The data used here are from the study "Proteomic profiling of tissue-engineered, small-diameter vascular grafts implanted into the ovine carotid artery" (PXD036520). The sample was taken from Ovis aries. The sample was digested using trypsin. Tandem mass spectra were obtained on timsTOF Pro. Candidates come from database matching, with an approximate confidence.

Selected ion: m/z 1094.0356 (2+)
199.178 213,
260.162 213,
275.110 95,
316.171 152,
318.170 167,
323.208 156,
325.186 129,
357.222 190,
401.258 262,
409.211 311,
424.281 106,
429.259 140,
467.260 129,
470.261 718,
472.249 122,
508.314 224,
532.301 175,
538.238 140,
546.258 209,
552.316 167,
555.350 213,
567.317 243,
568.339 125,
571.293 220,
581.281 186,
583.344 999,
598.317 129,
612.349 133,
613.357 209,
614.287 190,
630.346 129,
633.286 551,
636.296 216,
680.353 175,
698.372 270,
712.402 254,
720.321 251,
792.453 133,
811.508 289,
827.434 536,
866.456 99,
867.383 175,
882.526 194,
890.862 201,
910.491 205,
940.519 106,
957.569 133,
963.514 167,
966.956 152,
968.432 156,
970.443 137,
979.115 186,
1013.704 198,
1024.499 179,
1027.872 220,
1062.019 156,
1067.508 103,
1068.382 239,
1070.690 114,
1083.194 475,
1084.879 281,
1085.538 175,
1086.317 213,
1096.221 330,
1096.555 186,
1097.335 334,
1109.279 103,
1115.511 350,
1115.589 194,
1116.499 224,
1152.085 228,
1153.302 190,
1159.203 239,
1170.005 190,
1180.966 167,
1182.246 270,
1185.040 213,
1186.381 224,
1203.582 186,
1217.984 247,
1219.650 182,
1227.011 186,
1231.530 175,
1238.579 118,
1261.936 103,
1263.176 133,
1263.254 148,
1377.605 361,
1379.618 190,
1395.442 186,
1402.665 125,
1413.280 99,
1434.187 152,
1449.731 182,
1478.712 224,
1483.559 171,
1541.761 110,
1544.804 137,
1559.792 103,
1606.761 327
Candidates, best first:
  ILENIQVFDFTFSPEEMK | 0.90
Formula: C101H151N21O31S
Theoretical neutral mass: 2186.0606 Da
Error: -1.8 ppm
Bond coverage: 8 of 17
Assignments: 199.178 = a2 | 470.261 = b4 | 555.350 = a5 | 583.344 = b5 | 633.286 = y5 | 720.321 = y6 | 792.453 = b7-H2O | 867.383 = y7 | 940.519 = b8-NH3 | 968.432 = y8 | 1085.538 = p-NH3^2+ | 1115.511 = y9 | 1219.650 = b10 | 1377.605 = y11 | 1449.731 = b12-H2O